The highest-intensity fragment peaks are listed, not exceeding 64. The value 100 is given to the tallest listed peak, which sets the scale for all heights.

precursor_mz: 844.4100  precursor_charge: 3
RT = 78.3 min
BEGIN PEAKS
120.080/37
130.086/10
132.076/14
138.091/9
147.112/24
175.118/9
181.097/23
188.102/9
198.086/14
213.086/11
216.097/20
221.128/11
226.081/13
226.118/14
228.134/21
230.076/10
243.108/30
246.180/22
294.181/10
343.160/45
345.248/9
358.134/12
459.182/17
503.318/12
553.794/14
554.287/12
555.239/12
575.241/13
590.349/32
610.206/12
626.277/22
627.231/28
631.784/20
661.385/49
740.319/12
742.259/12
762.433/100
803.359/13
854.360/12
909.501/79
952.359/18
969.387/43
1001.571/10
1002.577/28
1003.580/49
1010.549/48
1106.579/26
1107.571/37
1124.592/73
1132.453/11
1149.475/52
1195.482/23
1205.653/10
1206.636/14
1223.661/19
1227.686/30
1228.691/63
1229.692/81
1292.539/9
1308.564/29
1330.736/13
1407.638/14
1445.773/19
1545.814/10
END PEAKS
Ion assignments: [(147.112, "y1 +K"), (246.180, "y2 +V"), (345.248, "y3 +V"), (503.318, "y5 +SA"), (590.349, "y6 +S"), (661.385, "y7 +A"), (762.433, "y8 +T"), (909.501, "y9 +F"), (1010.549, "y10 +T"), (1124.592, "y11 +N"), (1223.661, "y12 +V"), (228.134, "b2 +IN"), (343.160, "b3 +D"), (555.239, "b5 +PD"), (626.277, "b6 +A"), (740.319, "b7 +N"), (854.360, "b8 +N"), (969.387, "b9 +D"), (1195.482, "b11 +PT(+27.99)"), (1308.564, "b12 +L"), (1407.638, "b13 +V"), (130.086, "y1-NH3"), (1106.579, "y11-H2O"), (1107.571, "y11-NH3"), (553.794, "y11-H2O++"), (554.287, "y11-NH3++"), (1205.653, "y12-H2O"), (1206.636, "y12-NH3"), (1545.814, "y15-NH3"), (952.359, "b9-NH3"), (188.102, "int. NT-CO"), (198.086, "int. NT-H2O"), (213.086, "int. DP"), (216.097, "int. NT"), (230.076, "int. ND"), (627.231, "int. PDANND"), (120.080, "immonium F")]
Suggested sequence: INDPDANNDPT(+27.99)LVNTFTASSAVVK, probable
Molecular formula: C108H171N29O41; Theoretical neutral mass: 2530.2187 Da; Matched intensity: 62%; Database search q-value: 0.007; From protein: Uncharacterized protein (NVIE_016740, A0A060HS03); Measured neutral mass: 2530.208 Da

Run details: The sample under study is from Nitrososphaera viennensis EN76. Sample details: strain: EN76; material: membrane protein complex (ammonia monooxygenase band); treatment: DSSO cross-linking; medium: freshwater medium with ammonium chloride and pyruvate, continuous culture; extract: DDM membrane extract, BN-PAGE band 7. Protein digestion was performed with trypsin. The peptide ions were fragmented by HCD; the mass spectrometer was Q Exactive HF.